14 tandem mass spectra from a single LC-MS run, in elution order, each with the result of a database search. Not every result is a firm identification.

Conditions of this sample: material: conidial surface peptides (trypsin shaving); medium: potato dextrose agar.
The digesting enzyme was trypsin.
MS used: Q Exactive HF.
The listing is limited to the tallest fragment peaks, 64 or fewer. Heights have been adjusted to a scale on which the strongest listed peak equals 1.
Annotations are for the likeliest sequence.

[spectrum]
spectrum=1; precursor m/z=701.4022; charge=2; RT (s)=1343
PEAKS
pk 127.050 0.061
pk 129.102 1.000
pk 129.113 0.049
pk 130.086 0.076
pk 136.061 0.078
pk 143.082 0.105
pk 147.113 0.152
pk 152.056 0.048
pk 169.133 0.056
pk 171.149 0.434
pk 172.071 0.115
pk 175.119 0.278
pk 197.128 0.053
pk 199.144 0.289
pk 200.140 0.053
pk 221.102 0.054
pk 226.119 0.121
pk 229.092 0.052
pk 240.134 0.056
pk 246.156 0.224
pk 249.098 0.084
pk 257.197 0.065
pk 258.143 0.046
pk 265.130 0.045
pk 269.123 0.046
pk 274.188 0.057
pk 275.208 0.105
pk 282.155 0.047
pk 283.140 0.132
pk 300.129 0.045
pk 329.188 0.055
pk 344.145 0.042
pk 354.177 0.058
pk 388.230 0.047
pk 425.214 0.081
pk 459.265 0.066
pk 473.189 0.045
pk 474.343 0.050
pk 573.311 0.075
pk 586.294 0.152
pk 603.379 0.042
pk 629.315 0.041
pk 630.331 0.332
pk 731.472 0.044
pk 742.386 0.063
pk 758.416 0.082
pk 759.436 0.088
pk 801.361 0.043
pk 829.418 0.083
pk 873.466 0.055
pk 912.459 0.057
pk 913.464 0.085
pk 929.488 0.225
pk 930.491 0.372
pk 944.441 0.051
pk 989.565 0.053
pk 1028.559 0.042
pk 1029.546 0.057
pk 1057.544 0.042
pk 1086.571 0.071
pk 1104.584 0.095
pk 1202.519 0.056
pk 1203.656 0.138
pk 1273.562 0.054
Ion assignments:
129.10  y1-H2O
130.09  y1-NH3
147.11  y1
171.15  a2
199.14  b2
257.20  y2-H2O
275.21  y2
344.15  internal VDE
473.19  internal VDEE
474.34  y4
603.38  y5
731.47  y6
989.57  y8
1086.57  y9-H2O
1104.58  y9
1203.66  y10
Assignment: VVVDEEKEAKKK, very high
Bonds covered: 8 of 11; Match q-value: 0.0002
Likely interfering peptide: KAEEDSGVPQDAR [z=2] - y1 175.12, b2 200.14, y2 246.16, y5 586.29, y7 742.39, y8 829.42, y9 944.44, y11 1202.52, y12 1273.56

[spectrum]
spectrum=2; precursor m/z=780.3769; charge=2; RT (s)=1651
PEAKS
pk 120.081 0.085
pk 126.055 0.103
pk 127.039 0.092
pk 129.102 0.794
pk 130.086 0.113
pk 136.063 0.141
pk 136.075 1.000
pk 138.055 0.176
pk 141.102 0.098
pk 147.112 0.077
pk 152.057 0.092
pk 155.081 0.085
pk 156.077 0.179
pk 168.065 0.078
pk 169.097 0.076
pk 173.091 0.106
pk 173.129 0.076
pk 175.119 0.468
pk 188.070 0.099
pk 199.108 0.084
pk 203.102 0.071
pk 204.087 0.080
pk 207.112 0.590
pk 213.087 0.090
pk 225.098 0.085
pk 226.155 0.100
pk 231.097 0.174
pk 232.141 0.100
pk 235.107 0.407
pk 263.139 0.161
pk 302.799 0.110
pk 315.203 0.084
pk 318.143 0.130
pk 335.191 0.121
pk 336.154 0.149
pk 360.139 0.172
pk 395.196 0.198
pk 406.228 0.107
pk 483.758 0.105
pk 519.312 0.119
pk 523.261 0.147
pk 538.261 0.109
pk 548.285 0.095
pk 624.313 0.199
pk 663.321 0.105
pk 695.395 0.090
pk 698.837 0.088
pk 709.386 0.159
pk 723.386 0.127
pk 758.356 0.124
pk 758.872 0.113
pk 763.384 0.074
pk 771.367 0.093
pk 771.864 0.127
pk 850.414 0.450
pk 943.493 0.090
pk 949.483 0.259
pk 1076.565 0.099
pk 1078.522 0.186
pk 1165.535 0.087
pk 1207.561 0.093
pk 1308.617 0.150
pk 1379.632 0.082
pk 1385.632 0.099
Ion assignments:
136.08  immonium Y
155.08  internal AT-H2O
173.09  internal AT
175.12  y1
203.10  internal TE-CO
207.11  a2
213.09  internal TE-H2O
231.10  internal TE
232.14  y2
235.11  b2
318.14  b3-H2O
336.15  b3
360.14  internal TEE
395.20  y3
483.76  y8^2+
523.26  y4
548.29  y9^2+
624.31  y5
663.32  y11^2+
698.84  y12^2+
763.38  y6-NH3
771.37  prec-H2O^2+
771.86  prec-NH3^2+
850.41  y7-NH3
949.48  y8-NH3
1078.52  y9-NH3
1165.54  b10
1207.56  y10-NH3
1308.62  y11-NH3
1379.63  y12-NH3
1385.63  b12
Assignment: YATEEVSRTQYGR, very high
Bonds covered: 10 of 12; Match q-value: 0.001

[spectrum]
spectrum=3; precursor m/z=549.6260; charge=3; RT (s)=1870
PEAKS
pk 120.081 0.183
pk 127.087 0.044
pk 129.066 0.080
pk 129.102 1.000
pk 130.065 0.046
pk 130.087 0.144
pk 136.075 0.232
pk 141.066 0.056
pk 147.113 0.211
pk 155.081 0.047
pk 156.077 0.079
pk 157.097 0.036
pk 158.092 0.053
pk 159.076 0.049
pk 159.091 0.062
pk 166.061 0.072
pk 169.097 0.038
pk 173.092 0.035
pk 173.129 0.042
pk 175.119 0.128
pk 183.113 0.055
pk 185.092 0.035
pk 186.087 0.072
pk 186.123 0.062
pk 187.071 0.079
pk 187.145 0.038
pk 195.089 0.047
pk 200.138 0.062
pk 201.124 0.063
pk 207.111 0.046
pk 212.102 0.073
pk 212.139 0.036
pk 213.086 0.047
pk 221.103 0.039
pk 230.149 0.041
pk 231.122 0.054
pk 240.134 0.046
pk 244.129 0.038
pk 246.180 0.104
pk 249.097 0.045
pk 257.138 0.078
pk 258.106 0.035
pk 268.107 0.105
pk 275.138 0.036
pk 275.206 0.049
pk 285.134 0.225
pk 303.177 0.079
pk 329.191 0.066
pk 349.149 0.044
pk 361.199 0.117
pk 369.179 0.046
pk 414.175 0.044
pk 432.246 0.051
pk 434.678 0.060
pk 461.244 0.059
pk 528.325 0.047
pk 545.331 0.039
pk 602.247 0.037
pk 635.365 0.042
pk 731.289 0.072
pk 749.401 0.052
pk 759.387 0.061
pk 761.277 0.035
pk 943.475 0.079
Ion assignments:
129.07  b2
129.10  y1-H2O
130.09  y1-NH3
147.11  y1
244.13  b5^2+
246.18  y2
258.11  b3
432.25  y4
545.33  y5
Assignment: AGETKGKAEETLGEVK, high
Bonds covered: 7 of 15; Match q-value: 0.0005; Source protein: LEA domain protein (ALT_1639, A0AAN5YR63)

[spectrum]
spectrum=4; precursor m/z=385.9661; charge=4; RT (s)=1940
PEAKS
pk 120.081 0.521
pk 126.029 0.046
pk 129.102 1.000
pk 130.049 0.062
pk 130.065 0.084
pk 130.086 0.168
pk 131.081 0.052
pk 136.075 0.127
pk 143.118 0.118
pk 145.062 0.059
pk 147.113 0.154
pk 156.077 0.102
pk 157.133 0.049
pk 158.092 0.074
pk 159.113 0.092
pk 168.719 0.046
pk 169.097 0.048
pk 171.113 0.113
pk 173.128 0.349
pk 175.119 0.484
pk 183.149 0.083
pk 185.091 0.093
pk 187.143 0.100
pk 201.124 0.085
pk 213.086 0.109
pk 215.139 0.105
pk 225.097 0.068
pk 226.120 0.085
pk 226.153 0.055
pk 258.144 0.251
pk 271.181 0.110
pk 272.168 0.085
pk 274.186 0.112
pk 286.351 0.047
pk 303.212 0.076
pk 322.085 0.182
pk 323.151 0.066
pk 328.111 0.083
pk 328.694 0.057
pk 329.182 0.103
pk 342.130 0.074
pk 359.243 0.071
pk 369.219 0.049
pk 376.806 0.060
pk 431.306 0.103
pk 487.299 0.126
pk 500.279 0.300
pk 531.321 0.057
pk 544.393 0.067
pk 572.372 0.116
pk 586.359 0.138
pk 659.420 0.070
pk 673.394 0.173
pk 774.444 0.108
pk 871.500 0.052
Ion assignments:
129.10  y1-H2O
130.09  y1-NH3
145.06  b2
147.11  y1
258.14  b3
303.21  y2
329.18  b4
431.31  y3
544.39  y4
659.42  y5
774.44  y6
871.50  y7
Assignment: SGLAVQNPDDLKRK, very high
Bonds covered: 10 of 13; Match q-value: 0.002

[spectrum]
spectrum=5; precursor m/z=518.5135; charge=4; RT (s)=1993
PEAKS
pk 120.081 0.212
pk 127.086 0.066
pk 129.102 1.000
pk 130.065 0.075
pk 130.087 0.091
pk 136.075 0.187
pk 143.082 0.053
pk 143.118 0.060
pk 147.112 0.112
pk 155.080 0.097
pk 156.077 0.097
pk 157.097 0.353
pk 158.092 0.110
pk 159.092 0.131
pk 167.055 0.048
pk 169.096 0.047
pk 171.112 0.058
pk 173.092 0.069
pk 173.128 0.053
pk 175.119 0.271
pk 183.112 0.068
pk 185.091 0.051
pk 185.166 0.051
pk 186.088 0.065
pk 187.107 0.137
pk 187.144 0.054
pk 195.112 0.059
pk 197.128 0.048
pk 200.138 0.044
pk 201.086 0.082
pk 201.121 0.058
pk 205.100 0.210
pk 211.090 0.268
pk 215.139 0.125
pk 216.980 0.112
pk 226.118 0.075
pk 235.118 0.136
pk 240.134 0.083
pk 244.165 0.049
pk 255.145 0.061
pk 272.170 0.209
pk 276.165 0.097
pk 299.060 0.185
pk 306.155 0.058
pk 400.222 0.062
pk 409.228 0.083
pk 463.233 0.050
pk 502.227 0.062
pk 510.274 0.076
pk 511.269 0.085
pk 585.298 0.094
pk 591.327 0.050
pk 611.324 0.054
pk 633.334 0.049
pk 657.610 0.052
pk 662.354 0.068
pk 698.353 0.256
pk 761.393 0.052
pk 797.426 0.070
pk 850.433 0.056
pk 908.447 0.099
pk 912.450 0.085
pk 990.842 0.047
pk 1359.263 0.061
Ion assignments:
158.09  y1-NH3
175.12  y1
205.10  a2
255.15  y2-NH3
272.17  y2
409.23  y3
510.27  y4
611.32  y5
698.35  y6
797.43  y7
912.45  y8
Assignment: TMQAAEKEAAKDVSTTHPR, high
Bonds covered: 8 of 18; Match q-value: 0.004

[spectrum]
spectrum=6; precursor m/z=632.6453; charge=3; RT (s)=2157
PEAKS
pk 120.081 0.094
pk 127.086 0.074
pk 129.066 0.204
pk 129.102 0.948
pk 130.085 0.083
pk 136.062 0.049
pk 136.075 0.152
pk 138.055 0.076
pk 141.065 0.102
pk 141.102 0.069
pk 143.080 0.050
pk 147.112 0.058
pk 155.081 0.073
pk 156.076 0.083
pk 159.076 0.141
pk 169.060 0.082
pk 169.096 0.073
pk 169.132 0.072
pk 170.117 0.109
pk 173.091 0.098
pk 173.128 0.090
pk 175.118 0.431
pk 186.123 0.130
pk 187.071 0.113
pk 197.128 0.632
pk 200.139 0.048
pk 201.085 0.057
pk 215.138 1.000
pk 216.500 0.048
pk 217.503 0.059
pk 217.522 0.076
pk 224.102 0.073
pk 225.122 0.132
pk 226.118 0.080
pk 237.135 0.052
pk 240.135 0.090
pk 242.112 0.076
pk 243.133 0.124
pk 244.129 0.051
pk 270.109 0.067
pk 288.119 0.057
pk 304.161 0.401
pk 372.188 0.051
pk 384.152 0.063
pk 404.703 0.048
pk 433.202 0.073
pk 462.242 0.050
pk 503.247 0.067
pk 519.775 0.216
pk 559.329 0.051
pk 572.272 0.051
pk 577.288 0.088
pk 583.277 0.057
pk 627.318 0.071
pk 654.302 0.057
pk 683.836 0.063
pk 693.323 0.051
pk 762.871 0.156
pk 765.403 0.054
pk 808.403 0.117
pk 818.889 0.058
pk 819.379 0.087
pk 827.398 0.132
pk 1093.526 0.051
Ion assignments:
175.12  y1
215.14  a2
225.12  b2-H2O
243.13  b2
270.11  internal EGT-H2O
288.12  internal EGT
304.16  y2
372.19  internal GTNV
404.70  y6-NH3^2+
433.20  y3
519.78  y8^2+
572.27  y4-NH3
577.29  y9^2+
683.84  y11^2+
762.87  y13^2+
808.40  y6-NH3
818.89  y14-NH3^2+
827.40  y14^2+
Assignment: EIEGTNVDNVHVREER, very high
Bonds covered: 8 of 15; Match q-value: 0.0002

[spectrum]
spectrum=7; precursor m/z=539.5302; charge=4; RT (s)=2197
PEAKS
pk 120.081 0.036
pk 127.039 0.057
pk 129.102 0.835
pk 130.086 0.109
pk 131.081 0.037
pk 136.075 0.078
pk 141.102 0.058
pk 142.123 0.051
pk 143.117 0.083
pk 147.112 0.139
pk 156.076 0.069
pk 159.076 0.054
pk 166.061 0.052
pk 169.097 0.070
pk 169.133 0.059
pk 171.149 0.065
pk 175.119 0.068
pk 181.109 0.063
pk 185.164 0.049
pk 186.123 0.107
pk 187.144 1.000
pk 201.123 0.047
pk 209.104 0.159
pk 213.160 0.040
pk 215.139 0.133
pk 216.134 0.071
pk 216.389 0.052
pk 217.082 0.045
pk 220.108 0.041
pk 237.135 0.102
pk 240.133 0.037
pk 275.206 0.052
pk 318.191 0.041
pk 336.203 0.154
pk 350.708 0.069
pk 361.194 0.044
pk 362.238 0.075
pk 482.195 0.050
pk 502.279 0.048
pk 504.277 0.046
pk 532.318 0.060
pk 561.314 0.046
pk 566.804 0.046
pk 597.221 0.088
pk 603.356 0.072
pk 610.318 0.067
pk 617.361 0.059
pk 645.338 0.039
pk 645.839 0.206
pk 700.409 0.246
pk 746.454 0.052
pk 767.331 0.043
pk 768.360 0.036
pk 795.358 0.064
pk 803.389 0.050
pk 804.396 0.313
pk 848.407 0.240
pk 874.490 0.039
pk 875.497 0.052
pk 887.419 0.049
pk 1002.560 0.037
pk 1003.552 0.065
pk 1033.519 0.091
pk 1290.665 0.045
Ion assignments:
129.10  y1-H2O
130.09  y1-NH3
147.11  y1
187.14  a2
215.14  b2
237.14  y4-H2O^2+
275.21  y2
336.20  internal VVH
362.24  y3
532.32  b5-H2O
603.36  b6-H2O
645.34  b13-H2O^2+
645.84  b13-NH3^2+
803.39  y16^2+
848.41  y8
1033.52  y10
1290.67  b13-NH3
Assignment: TLVVHAGTDDLGKGGNEESKK, high
Bonds covered: 7 of 20; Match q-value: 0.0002

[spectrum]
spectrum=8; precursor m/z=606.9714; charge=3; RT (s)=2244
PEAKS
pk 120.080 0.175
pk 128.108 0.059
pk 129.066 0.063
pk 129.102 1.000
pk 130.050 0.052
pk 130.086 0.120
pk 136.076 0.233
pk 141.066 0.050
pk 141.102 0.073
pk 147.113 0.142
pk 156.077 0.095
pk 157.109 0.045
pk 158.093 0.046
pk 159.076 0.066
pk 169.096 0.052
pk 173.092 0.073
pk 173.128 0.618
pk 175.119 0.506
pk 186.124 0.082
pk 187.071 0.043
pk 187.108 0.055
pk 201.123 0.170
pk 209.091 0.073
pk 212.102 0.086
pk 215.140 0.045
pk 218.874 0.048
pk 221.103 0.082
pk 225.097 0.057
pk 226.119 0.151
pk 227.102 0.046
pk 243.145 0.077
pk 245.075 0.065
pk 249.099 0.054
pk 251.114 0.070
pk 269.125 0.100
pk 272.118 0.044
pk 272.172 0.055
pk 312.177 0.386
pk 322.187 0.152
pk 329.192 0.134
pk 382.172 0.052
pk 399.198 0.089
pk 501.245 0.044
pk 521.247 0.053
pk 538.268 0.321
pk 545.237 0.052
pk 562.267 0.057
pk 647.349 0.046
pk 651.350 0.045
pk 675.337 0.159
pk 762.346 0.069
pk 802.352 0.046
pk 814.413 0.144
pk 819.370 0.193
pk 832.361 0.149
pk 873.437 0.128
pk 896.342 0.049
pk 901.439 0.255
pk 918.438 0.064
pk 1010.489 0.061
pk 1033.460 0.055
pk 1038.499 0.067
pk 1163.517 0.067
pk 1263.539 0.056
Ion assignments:
120.08  immonium F
157.11  y1-H2O
158.09  y1-NH3
173.13  a2
175.12  y1
201.12  b2
226.12  y3^2+
322.19  y2
538.27  y4
762.35  y6
802.35  y7-NH3
819.37  y7
918.44  y8
1033.46  y9
1263.54  y11
Assignment: TVINKTEDVGSHSEFR, very high
Bonds covered: 10 of 15; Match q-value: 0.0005

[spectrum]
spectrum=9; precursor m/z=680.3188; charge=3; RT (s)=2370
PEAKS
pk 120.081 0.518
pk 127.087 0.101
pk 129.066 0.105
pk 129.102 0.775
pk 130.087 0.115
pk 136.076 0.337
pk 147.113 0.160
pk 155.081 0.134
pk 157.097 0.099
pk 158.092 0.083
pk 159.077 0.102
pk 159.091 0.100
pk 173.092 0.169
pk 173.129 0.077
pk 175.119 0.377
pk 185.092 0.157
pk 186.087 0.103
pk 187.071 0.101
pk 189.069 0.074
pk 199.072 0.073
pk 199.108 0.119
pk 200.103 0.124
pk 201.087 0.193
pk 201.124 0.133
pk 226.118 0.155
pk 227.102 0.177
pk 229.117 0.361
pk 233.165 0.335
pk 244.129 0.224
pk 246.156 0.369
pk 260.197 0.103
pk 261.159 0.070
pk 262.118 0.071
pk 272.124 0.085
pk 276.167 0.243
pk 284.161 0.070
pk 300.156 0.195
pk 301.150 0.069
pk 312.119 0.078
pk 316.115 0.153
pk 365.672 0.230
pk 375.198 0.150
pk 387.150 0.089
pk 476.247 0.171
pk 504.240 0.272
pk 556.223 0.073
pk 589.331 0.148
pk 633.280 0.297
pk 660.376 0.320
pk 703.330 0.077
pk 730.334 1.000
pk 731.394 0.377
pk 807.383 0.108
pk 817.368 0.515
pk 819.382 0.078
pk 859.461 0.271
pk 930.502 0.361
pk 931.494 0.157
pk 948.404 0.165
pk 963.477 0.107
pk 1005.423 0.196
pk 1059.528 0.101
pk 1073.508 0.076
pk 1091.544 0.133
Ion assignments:
120.08  immonium F
129.07  internal GA
129.10  internal VG-CO
157.10  internal VG
158.09  y1-NH3
173.09  internal EA-CO
175.12  y1
185.09  internal SP
186.09  internal GAG
189.07  internal GM
199.11  internal PE-CO
201.09  internal EA
201.12  internal ID-CO
227.10  internal PE
229.12  internal ID
233.17  a2
244.13  b4-NH3^2+
246.16  y2
261.16  b2
272.12  internal DVG
365.67  y6^2+
375.20  y3
504.24  y4
556.22  internal PEEEA
633.28  y5
730.33  y6
807.38  b7
817.37  y7
948.40  y8
963.48  b9
1005.42  y9
1073.51  b11-H2O
1091.54  b11
Assignment: FIDKSTDVGAGMSPEEEAR, very high
Bonds covered: 12 of 18; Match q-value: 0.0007; Source protein: Ribosomal RNA-processing protein 8 (ALT_3930, A0AAN4PHA6)

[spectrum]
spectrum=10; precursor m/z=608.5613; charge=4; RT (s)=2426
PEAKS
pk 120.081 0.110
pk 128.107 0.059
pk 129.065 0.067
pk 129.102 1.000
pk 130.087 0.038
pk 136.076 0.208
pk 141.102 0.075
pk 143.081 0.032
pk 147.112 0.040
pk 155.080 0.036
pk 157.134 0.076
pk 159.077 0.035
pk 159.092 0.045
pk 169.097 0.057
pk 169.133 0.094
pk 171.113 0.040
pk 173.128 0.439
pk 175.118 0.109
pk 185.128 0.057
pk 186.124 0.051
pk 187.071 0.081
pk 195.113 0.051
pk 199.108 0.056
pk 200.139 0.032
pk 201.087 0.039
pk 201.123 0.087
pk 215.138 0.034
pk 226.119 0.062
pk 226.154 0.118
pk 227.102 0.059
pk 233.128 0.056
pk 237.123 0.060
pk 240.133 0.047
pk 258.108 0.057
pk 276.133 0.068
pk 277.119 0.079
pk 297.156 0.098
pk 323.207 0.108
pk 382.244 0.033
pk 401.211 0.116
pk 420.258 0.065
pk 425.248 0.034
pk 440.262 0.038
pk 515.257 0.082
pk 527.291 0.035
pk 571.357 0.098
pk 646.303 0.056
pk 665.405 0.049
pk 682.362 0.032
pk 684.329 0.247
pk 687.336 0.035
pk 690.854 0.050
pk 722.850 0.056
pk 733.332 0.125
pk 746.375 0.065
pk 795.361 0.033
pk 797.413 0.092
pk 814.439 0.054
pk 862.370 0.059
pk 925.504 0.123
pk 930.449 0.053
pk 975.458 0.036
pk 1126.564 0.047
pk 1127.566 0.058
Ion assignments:
129.10  a2
175.12  y1
323.21  internal KPP
382.24  b4
401.21  y3
420.26  internal KPPP
515.26  y4
646.30  y5
733.33  y6
862.37  y7
975.46  y8
Assignment: GVKPPPKPEPAKDDLESMNPER, high
Bonds covered: 8 of 21; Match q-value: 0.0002; Source protein: Probable nucleolar complex protein 14 (ALT_9345, A0AAN4PTB6)

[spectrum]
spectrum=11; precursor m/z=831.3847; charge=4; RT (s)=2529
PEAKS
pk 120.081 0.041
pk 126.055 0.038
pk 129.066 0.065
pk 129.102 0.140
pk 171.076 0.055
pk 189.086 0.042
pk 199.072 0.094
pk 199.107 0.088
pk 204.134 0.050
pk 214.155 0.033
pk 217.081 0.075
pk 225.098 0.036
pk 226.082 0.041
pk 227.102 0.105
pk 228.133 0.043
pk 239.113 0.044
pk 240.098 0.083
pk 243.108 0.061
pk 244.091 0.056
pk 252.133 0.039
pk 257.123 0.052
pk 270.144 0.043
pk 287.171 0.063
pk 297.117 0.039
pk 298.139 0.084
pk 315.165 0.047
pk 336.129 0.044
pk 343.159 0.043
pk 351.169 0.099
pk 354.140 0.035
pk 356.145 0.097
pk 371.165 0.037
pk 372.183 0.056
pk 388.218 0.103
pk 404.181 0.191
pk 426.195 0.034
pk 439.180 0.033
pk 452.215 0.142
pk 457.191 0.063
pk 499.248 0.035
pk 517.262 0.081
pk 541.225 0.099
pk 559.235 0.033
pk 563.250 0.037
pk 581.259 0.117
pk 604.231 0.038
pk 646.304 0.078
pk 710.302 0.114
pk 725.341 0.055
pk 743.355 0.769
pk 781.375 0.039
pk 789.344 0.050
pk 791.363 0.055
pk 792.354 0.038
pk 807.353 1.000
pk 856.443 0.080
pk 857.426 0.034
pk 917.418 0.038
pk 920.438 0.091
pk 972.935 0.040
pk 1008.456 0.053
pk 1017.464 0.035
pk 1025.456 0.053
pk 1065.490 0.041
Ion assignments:
120.08  immonium F
129.10  y1-H2O
189.09  a2
199.07  b2-H2O
199.11  internal PE-CO
204.13  y2
217.08  b2
225.10  internal HS
227.10  internal PE
228.13  internal VQ
243.11  internal NQ
244.09  internal QD
257.12  internal QQ
287.17  y3-CH4SO
298.14  b3-H2O
315.17  internal SVQ
336.13  internal HSE-H2O
343.16  internal VQD
351.17  y3
354.14  internal HSE
356.15  internal PEE
371.17  internal NQQ
372.18  y7-CH4SO^2+
388.22  y4-CH4SO
404.18  y7^2+
426.20  b4-H2O
452.22  y4
457.19  internal PEET
517.26  y5-CH4SO
541.23  b5-H2O
559.24  b5
563.25  y5-H2O
581.26  y5
604.23  internal PEETM(ox)
646.30  y6-CH4SO
710.30  y6
743.36  y7-CH4SO
789.34  y7-H2O
791.36  b7-H2O
792.35  b7-NH3
807.35  y7
856.44  y8-CH4SO
917.42  b15^2+
920.44  y8
972.94  b16-NH3^2+
1008.46  b17-NH3^2+
1025.46  b9
Assignment: ESVQDLHSEKKM(ox)FEEQANQQIPEETM(ox)GK, high
Bonds covered: 11 of 27; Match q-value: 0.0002; Source protein: Uncharacterized protein (ALT_2405, A0AAN4PE96)

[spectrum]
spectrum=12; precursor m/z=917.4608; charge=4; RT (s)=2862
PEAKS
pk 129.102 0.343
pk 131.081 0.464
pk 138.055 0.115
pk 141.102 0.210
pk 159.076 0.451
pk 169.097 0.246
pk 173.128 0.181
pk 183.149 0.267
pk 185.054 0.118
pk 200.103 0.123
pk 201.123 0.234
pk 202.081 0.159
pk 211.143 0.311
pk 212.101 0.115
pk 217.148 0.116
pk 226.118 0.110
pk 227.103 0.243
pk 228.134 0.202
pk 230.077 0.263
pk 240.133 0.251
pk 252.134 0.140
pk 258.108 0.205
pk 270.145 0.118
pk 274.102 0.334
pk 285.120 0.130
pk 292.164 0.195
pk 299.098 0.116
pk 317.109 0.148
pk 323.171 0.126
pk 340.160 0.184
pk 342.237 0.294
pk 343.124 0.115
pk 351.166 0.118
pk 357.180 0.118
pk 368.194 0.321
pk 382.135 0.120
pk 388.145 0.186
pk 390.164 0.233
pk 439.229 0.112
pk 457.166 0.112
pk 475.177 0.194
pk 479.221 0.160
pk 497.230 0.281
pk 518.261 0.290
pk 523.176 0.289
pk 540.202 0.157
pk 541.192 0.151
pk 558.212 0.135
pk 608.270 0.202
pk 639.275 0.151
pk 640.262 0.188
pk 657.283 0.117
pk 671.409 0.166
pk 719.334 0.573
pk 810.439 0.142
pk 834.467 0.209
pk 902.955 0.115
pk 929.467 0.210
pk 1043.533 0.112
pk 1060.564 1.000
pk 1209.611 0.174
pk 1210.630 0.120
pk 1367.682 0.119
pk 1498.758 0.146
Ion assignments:
131.08  a2
159.08  b2
228.13  internal GAV
240.13  internal PAA
274.10  b3
299.10  internal DNS-H2O
317.11  internal DNS
340.16  internal PNGA
342.24  y3
368.19  internal QPAA
388.15  b4
390.16  internal PEY
439.23  internal PNGAV
457.17  b5-H2O
475.18  b5
497.23  internal PAAQE
518.26  internal PEYK
558.21  b6-H2O
657.28  b7-H2O
671.41  y6
719.33  internal PEYKSN
834.47  y7
1043.53  y9-NH3
1060.56  y9
Assignment: SADNSTVQPAAQEVNGEVKKDPNGAVPEYKSNPLL, low

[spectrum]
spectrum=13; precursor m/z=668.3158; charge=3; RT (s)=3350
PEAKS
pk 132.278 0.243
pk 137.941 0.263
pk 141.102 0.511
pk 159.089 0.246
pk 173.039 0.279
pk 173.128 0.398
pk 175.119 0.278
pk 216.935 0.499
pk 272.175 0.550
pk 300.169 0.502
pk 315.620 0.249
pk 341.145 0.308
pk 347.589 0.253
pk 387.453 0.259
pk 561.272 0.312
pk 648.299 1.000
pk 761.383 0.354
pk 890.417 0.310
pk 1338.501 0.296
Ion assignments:
159.09  immonium W
175.12  y1
272.18  a2
300.17  b2
341.15  internal PNE
561.27  y5
648.30  y6
761.38  y7
890.42  y8
Assignment: IWLDPNEMNEISNANSR, high
Bonds covered: 6 of 16; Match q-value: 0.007

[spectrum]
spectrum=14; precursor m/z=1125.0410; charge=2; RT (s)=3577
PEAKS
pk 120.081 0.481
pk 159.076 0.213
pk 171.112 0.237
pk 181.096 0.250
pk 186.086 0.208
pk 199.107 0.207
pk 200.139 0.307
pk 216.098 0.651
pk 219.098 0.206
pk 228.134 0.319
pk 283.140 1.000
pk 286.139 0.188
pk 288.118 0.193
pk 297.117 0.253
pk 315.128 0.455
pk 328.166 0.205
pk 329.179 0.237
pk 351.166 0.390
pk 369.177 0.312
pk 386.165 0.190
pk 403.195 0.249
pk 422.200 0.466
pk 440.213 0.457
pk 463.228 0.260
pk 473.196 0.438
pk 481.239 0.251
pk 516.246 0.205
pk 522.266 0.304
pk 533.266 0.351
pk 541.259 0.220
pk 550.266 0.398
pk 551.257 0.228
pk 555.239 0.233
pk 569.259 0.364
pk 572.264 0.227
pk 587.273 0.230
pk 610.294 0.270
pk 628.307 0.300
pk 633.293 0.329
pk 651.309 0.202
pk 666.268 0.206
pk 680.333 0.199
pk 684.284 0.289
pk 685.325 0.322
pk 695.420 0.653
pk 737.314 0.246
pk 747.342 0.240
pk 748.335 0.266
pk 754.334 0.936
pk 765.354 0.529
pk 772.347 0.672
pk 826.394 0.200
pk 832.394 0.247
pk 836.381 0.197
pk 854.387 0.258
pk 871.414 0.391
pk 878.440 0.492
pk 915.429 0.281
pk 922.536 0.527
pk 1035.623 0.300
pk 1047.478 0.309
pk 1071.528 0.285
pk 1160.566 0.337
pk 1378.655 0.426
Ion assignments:
120.08  immonium F
159.08  a2
219.10  y2
283.14  internal PGQ
288.12  internal SAE
297.12  internal AEN-H2O
315.13  internal AEN
329.18  internal TNI
369.18  b4-H2O
386.17  internal AENA
403.20  internal PTFG
440.21  b5-H2O
481.24  internal PGQPT
550.27  internal PTFGF
569.26  b6-H2O
587.27  b6
628.31  internal PGQPTF
651.31  internal PTFGFT
684.28  b7-NH3
754.33  b8-H2O
772.35  b8
854.39  b9-NH3
871.41  b9
1378.66  y13
Assignment: EGLSAENAVPGQPTFGFTNIAE, low